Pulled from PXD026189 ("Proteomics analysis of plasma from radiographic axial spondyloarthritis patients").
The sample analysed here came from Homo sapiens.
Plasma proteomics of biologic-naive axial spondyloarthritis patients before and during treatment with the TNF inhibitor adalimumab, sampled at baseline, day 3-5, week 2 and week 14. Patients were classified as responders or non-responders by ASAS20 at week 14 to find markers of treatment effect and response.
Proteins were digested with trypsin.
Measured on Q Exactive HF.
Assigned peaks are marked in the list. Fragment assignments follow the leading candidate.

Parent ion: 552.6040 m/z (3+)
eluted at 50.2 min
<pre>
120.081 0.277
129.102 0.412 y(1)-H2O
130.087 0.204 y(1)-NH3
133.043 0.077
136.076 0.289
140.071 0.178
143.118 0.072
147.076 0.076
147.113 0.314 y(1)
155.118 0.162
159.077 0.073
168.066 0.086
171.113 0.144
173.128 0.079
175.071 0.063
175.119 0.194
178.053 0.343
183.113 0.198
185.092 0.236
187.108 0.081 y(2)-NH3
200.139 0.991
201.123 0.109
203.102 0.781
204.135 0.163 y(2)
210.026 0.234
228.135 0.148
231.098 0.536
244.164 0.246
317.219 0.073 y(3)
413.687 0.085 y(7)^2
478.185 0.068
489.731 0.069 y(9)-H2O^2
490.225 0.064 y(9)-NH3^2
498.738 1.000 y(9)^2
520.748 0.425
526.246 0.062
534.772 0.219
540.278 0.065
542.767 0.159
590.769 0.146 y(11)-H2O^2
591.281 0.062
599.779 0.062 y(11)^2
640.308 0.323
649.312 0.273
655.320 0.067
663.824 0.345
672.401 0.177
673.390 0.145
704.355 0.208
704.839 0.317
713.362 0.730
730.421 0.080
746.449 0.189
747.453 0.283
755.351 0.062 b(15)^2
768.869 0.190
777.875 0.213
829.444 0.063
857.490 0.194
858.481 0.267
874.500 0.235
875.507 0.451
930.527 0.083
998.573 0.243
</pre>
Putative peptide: IVASSAMGLVNKDIGK with an iron(III) ion in place of three protons (+52.911 Da) (unlocalised) 40%
Neutral mass: 1654.790 Da